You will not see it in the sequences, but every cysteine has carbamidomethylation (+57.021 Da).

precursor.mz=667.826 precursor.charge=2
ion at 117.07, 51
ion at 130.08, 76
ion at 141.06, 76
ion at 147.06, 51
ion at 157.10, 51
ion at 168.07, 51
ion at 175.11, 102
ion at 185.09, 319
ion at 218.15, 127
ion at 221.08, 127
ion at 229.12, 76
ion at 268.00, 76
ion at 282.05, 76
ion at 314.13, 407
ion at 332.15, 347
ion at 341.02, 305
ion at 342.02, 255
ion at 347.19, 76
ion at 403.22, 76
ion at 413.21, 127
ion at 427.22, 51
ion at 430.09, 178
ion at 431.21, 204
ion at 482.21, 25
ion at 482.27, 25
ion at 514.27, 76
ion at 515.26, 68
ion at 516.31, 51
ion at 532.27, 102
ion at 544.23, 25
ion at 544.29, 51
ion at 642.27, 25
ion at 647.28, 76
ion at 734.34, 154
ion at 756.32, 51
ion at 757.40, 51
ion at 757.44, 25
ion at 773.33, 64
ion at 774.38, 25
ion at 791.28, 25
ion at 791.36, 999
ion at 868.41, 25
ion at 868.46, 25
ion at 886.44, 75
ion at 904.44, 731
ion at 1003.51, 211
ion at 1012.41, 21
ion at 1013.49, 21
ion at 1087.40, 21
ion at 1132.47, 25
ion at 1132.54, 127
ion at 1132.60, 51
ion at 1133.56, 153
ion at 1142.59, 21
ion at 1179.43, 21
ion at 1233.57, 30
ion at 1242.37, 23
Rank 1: TTEVLGSDQGEAK, probability 0.99
Modified residues: none; Theoretical neutral mass: 1333.6361 Da; Intensity explained: 67%; Neutral mass: 1333.637 Da
Annotation: 791.36 y8; 904.44 y9; 314.13 b3-18; 332.15 b3; 185.09 b2-18; 1003.51 y10; 431.21 b4; 734.34 y7; 218.15 y2; 413.21 b4-18; 1132.54 y11; 175.11 a2; 532.27 y5; 130.08 y1-17; 347.19 y3; 514.27 y5-18; 886.44 y9-18; 515.26 y5-17; 773.33 y8-18; 516.31 a5; 544.29 b5; 1233.57 y12

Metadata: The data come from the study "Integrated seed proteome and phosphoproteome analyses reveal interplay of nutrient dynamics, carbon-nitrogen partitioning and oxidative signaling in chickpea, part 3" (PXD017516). Biological source: Cicer arietinum. Peptides were generated by digestion with trypsin. Acquisition was done on TripleTOF 6600.